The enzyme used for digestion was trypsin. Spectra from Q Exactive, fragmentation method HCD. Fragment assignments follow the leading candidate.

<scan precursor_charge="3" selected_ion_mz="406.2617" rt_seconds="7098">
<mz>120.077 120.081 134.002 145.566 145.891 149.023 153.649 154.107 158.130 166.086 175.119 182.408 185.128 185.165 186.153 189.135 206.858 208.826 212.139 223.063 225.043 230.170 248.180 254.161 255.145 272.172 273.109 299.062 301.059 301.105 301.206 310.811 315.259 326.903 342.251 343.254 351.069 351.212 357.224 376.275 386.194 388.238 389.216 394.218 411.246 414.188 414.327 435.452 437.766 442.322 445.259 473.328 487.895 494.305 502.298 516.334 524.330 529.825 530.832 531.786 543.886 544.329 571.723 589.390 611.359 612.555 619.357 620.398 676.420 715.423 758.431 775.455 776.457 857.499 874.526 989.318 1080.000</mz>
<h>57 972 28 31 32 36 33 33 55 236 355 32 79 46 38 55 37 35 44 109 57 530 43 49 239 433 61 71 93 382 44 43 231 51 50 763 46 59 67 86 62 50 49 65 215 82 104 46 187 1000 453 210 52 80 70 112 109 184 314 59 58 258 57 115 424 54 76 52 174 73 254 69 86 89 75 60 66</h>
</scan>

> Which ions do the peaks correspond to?
immonium F (120.081), y1 (175.119), cleaved tag (230.170), y2-H2O (254.161), y2-NH3 (255.145), y2 (272.172), a1 (315.259), b1 (343.254), internal-SIR (357.224), y3-NH3 (411.246), a2 (414.327), y7++ (437.766), b2 (442.322), y4-NH3 (524.330), b3 (589.390), y5-NH3 (611.359), b4 (676.420), y6-NH3 (758.431), y6 (775.455), y7-NH3 (857.499), y7 (874.526)

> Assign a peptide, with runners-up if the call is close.
(+229.16)-LVFSIRPR
How sure: 98%

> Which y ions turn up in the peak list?
y1, y2, y6 and y7.

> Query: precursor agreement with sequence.
The expected m/z is 406.2624, making the error -1.8 ppm.